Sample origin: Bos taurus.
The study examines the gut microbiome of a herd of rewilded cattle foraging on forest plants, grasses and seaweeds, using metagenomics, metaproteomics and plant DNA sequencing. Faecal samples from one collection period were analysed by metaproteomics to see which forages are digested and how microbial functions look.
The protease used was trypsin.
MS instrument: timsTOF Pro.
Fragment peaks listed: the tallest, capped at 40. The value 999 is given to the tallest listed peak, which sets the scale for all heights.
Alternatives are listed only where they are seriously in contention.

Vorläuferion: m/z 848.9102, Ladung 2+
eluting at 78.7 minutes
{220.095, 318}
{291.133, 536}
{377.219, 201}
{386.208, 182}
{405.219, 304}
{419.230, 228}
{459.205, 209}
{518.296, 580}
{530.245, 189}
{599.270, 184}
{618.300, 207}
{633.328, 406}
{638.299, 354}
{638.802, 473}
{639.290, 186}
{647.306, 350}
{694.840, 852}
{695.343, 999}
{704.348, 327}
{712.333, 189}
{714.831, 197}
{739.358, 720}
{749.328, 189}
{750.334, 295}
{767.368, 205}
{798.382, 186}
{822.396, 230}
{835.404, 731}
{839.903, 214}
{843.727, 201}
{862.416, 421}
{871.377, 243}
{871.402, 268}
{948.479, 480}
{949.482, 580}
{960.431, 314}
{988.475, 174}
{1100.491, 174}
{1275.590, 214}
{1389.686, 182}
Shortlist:
  VSAFIDW[Oxidation]IDETIASN (probable)
Mods: oxidation on W7; Calculated monoisotopic mass: 1695.7992 Da; Precursor mass error: +3.9 ppm; Matched intensity: 37%; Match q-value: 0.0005; Measured neutral mass: 1695.806 Da; Order taken from the database: V1-F4, D9-I12, S14-N15
Peak labels:
{220.095, 318} (y2)
{291.133, 536} (y3)
{377.219, 201} (a4)
{386.208, 182} (y4-H2O)
{405.219, 304} (b4)
{419.230, 228} (internal SAFI)
{459.205, 209} (unassigned)
{518.296, 580} (b5)
{530.245, 189} (unassigned)
{599.270, 184} (unassigned)
{618.300, 207} (unassigned)
{633.328, 406} (b6)
{638.299, 354} (unassigned)
{638.802, 473} (unassigned)
{639.290, 186} (unassigned)
{647.306, 350} (unassigned)
{694.840, 852} (unassigned)
{695.343, 999} (unassigned)
{704.348, 327} (unassigned)
{712.333, 189} (unassigned)
{714.831, 197} (unassigned)
{739.358, 720} (unassigned)
{749.328, 189} (y7)
{750.334, 295} (unassigned)
{767.368, 205} (unassigned)
{798.382, 186} (unassigned)
{822.396, 230} (unassigned)
{835.404, 731} (b7)
{839.903, 214} (precursor-H2O 2+)
{843.727, 201} (unassigned)
{862.416, 421} (y8)
{871.377, 243} (unassigned)
{871.402, 268} (unassigned)
{948.479, 480} (b8)
{949.482, 580} (unassigned)
{960.431, 314} (unassigned)
{988.475, 174} (unassigned)
{1100.491, 174} (unassigned)
{1275.590, 214} (b11-H2O)
{1389.686, 182} (unassigned)